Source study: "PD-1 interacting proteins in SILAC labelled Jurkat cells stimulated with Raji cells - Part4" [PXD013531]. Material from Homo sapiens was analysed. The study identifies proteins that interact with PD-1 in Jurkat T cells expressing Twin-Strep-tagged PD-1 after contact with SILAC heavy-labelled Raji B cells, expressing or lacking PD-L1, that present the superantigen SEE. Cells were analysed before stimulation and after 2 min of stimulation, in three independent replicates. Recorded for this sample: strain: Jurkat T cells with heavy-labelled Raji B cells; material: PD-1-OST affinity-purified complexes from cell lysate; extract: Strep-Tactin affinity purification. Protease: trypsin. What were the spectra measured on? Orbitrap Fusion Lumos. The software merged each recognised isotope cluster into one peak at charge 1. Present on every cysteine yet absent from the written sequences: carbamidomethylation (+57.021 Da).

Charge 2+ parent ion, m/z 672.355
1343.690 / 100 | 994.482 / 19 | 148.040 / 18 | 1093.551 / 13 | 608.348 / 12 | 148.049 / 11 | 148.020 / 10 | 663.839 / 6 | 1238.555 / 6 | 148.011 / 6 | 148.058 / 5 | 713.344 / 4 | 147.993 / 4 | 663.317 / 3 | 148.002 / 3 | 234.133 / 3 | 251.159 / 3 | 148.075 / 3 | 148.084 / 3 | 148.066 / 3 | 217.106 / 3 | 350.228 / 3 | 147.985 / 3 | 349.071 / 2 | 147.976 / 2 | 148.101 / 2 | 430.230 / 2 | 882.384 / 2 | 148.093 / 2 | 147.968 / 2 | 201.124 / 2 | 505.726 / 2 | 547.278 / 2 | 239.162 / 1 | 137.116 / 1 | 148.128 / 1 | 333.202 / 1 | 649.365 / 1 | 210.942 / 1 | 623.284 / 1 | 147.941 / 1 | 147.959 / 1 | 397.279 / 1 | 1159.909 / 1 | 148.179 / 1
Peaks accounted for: 234.133 is b2-NH3; 251.159 is b2; 333.202 is b3-NH3; 350.228 is b3; 397.279 is y3; 547.278 is y9²⁺; 649.365 is y5; 663.839 is p-NH3²⁺; 994.482 is y8; 1093.551 is y9
Best hit: NK[Label:13C(6)15N(2)]VSEEHDVLR[Label:13C(6)15N(4)], 0.60
Observed mass: 1342.695 Da